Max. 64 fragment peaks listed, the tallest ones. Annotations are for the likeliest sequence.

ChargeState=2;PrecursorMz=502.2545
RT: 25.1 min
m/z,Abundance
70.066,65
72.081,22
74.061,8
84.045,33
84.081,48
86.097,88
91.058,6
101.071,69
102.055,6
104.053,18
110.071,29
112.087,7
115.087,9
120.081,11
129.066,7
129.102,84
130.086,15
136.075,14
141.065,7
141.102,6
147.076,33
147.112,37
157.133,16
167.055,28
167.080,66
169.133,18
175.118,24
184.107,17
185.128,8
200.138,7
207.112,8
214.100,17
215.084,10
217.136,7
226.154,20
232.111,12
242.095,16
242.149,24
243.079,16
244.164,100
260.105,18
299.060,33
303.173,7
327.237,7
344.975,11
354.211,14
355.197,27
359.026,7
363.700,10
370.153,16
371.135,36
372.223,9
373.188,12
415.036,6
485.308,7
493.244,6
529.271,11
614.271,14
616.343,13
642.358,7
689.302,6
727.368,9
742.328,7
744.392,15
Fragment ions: y1+ at 147.112; y2+ at 244.164; y3+ at 372.223; y4+ at 485.308; y5+ at 616.343; b2+ at 260.105; y1-H2O+ at 129.102; y1-NH3+ at 130.086; y2-H2O+ at 226.154; y3-H2O+ at 354.211; y3-NH3+ at 355.197; b2-H2O+ at 242.095; b2-NH3+ at 243.079; b3-H2O+ at 370.153; b3-NH3+ at 371.135; b5-H2O+ at 614.271; b6-H2O+ at 742.328; a1+ at 101.071; a2+ at 232.111; int. IQ at 242.149; int. QMI at 373.188; Imm-P at 70.066; Imm-Q-NH3 at 84.045; Imm-K-NH3 at 84.081; Imm-L/I at 86.097; Imm-M at 104.053
Match: QMQMIQPK
Confidence: 0.99
Modifications: none
Precursor error: -4.6 ppm
Share of listed intensity explained: 61%
Cleavages seen: 6 of 7
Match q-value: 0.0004
From protein: Membrane protein insertase YidC (oxaA, A0A0K2G780)
Position in protein: 394-401
Measured neutral mass: 1002.494 Da
Order taken from the database: Q1-M2

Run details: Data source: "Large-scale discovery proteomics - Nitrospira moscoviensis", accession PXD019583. Sample origin: Nitrospira moscoviensis. Cleavage enzyme: trypsin. The spectra were recorded on Q Exactive.